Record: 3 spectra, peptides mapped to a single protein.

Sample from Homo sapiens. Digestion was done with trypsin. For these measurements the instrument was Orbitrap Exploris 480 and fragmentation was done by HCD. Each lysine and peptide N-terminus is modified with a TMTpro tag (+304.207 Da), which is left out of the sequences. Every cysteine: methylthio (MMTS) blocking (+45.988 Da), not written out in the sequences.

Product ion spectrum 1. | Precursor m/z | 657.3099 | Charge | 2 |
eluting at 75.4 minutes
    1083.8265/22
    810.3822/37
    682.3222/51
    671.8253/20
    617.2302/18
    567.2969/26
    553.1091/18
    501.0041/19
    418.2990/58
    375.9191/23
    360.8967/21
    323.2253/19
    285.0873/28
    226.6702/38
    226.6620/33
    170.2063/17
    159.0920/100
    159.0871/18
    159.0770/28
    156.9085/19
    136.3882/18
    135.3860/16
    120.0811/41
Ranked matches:
1. ICDQWDAL (95%)
Matched peaks: {"159.0920": "W immonium", "418.2990": "b1", "682.3222": "b3", "810.3822": "b4", "567.2969": "b2"}

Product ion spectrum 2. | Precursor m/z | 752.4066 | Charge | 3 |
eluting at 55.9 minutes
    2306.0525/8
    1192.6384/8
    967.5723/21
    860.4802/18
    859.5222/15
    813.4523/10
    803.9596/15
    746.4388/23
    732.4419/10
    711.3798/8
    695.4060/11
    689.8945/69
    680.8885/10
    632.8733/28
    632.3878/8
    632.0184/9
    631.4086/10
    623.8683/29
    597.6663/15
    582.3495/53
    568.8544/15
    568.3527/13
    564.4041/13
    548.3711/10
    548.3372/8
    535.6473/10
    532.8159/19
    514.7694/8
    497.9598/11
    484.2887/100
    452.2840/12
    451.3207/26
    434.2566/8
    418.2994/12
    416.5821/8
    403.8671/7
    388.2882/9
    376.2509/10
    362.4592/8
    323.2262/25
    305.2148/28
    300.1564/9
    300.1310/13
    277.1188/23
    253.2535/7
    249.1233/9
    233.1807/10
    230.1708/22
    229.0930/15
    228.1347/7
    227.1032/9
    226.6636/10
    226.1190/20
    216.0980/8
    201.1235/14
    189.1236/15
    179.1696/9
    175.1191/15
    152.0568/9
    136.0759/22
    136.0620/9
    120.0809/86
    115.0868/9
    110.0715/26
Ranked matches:
1. KDDPVTNLNNAFEVA (99%)
Matched peaks: {"484.2887": "b3++", "120.0809": "F immonium", "689.8945": "b7++", "582.3495": "b5++", "623.8683": "b6-H2O++", "632.8733": "b6++", "305.2148": "intact tag", "746.4388": "b8++", "277.1188": "int FE", "967.5723": "b3", "532.8159": "b4++", "860.4802": "b10++", "189.1236": "y2", "229.0930": "int NN", "201.1235": "int VT", "300.1310": "int NNA", "680.8885": "b7-H2O++", "249.1233": "int FE-CO", "300.1564": "y3-H2O", "216.0980": "int TN", "228.1347": "int NL"}

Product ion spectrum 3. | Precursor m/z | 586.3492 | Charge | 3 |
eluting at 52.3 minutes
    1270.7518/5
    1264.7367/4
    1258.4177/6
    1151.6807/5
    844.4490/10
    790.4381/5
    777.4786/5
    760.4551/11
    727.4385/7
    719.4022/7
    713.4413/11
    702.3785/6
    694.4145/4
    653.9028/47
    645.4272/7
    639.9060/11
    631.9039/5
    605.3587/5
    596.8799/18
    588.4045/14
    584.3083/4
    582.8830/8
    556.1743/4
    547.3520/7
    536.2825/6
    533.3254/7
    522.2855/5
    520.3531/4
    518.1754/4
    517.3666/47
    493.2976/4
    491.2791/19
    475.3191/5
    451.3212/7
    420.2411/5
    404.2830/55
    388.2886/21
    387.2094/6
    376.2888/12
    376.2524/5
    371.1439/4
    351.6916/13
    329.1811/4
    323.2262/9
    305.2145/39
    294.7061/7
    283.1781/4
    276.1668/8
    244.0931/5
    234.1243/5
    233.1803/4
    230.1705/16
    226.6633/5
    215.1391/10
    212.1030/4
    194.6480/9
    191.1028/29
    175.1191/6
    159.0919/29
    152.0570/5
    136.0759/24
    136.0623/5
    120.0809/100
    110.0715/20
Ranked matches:
1. VLAGDKNFITA (99%)
Matched peaks: {"120.0809": "F immonium", "404.2830": "b1", "517.3666": "b2", "653.9028": "b7++", "305.2145": "intact tag", "191.1028": "y2", "596.8799": "b6++", "588.4045": "b3", "376.2888": "a1", "760.4551": "b5", "215.1391": "int IT", "727.4385": "b8++", "547.3520": "int KN", "645.4272": "b4", "719.4022": "int GDKN", "244.0931": "int AGD", "605.3587": "int GDK"}

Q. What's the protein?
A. Alpha-actinin-4 (ACTN4, O43707).

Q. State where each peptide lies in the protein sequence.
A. KDDPVTNLNNAFEVA (217-231), ICDQWDAL (498-505), VLAGDKNFITA (854-864).

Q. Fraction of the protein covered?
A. 4% of the protein: 34 of 911 residues.